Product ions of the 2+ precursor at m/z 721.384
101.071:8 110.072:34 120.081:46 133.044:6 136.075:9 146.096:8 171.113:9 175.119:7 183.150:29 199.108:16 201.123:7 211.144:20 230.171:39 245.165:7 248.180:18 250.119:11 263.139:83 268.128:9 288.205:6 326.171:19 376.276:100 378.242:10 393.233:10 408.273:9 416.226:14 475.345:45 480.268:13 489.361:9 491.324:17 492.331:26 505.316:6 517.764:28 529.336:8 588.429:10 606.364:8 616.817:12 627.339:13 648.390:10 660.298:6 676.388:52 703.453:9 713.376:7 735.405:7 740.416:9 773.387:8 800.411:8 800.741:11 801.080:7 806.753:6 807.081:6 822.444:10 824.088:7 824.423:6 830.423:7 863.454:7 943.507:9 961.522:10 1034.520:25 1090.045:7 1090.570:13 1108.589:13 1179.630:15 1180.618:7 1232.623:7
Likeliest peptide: [TMT6plex]-YSPVPTSFAPF
Confidence: very strong
Mods: a TMT 6/10/11-plex tag on the N-terminus
Calculated monoisotopic mass: 1440.7492 Da
Share of listed intensity explained: 32%
Bond coverage: 6 of 10
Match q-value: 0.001
Protein match: Lost on transformation (Plagl1, P70616)
Protein positions: 310-320
Order not fixed by the main ion series: P3-V4, P5-S7, P10-F11
Peak labels:
101.071 8 ?
110.072 34 ?
120.081 46 imm F
133.044 6 ?
136.075 9 imm Y
146.096 8 ?
171.113 9 ?
175.119 7 ?
183.150 29 ?
199.108 16 ?
201.123 7 ?
211.144 20 ?
230.171 39 whole tag
245.165 7 ?
248.180 18 ?
250.119 11 ?
263.139 83 y2
268.128 9 ?
288.205 6 ?
326.171 19 ?
376.276 100 ?
378.242 10 ?
393.233 10 b1
408.273 9 ?
416.226 14 ?
475.345 45 ?
480.268 13 b2
489.361 9 ?
491.324 17 ?
492.331 26 ?
505.316 6 ?
517.764 28 ?
529.336 8 ?
588.429 10 ?
606.364 8 ?
616.817 12 ?
627.339 13 ?
648.390 10 a4
660.298 6 ?
676.388 52 b4
703.453 9 ?
713.376 7 ?
735.405 7 ?
740.416 9 ?
773.387 8 ?
800.411 8 ?
800.741 11 ?
801.080 7 ?
806.753 6 ?
807.081 6 ?
822.444 10 ?
824.088 7 ?
824.423 6 ?
830.423 7 ?
863.454 7 ?
943.507 9 b7-H2O
961.522 10 b7
1034.520 25 ?
1090.045 7 ?
1090.570 13 b8-H2O
1108.589 13 b8
1179.630 15 b9
1180.618 7 ?
1232.623 7 ?

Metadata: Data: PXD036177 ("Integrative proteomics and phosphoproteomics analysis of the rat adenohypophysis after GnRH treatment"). The sample derives from Rattus norvegicus. Proteins were subjected to digestion with trypsin. Spectra were recorded on Q Exactive HF using HCD fragmentation.